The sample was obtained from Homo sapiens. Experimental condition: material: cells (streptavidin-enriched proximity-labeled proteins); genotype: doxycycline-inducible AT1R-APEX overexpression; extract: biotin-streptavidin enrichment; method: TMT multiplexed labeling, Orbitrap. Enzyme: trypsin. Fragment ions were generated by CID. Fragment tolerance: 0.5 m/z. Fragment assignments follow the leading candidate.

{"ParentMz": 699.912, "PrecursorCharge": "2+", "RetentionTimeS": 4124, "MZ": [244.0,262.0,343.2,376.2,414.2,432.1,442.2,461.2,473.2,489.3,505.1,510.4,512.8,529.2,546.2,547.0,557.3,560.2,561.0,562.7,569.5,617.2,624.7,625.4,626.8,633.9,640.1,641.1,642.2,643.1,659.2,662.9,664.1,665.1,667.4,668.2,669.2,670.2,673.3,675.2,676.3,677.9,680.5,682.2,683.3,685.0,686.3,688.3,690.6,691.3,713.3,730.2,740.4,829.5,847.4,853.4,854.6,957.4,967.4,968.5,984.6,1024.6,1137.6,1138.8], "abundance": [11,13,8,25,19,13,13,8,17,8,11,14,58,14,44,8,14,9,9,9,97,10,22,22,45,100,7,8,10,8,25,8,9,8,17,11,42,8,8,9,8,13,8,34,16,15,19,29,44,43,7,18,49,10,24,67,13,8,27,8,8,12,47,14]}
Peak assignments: {"y2-H2O": 244.0, "y2": 262.0, "b1": 343.2, "a2": 414.2, "y4": 432.1, "b2": 442.2, "y5": 546.2, "y5+i": 547.0, "y6-H2O": 641.1, "y6-NH3": 642.2, "y6": 659.2, "b4": 669.2, "b4+i": 670.2, "precursor-H2O(2+)": 690.6, "y7-NH3": 713.3, "y7": 730.2, "b5": 740.4, "y8": 829.5, "b6": 853.4, "y9": 957.4, "b7": 967.4, "b7+i": 968.5, "b8": 1024.6, "b9": 1137.6, "b9+i": 1138.8}
Best match: [+229.1629]-IVQVALNGLEN
Estimated confidence: 99%
Other contenders: n/a
Calculated mass: 1397.8081 Da | Intensity explained: 40% | Backbone bonds with an ion: 9 of 10 | Neutral mass: 1397.809 Da | Residues the ladder does not order: E10-N11